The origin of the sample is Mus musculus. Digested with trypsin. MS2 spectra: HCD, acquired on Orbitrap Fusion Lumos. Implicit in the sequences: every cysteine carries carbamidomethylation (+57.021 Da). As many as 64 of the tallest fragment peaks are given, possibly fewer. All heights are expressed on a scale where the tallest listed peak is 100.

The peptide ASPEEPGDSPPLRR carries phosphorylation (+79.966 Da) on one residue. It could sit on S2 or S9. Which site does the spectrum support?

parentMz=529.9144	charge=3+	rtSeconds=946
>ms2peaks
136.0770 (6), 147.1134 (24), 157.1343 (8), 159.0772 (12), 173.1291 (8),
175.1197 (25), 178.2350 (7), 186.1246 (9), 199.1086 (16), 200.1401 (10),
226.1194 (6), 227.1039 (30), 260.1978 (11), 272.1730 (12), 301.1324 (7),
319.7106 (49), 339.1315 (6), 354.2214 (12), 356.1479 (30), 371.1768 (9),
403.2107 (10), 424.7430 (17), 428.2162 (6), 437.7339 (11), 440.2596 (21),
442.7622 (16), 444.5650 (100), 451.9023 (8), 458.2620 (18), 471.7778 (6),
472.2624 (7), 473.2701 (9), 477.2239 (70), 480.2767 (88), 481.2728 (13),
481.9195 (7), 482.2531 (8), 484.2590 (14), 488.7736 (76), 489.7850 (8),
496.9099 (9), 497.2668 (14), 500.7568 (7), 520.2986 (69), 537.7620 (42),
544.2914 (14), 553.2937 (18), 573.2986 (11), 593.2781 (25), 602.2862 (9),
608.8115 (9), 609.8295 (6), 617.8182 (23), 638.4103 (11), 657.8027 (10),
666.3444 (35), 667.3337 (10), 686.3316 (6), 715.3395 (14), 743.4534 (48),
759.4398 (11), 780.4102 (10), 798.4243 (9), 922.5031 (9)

When tested against b2 at 159.0772, y9^2 at 537.7620 and y12^2 at 715.3395, the placement at S9 holds and the placement at S2 does not. The modification is assigned to S9: ASPEEPGDS(+79.97)PPLRR.

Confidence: 0.99
Peak labels:
175.12 → y1
638.41 → y5
319.71 → y5^2
403.21 → y6^2
537.76 → y9^2
602.29 → y10^2
715.34 → y12^2
477.22 → y12^3
159.08 → b2
354.22 → y6-H3PO4^2
488.77 → y9-H3PO4^2
553.29 → y10-H3PO4^2
593.28 → y10-H2O^2
617.82 → y11-H3PO4^2
657.80 → y11-H2O^2
666.34 → y12-H3PO4^2
356.15 → internal PEE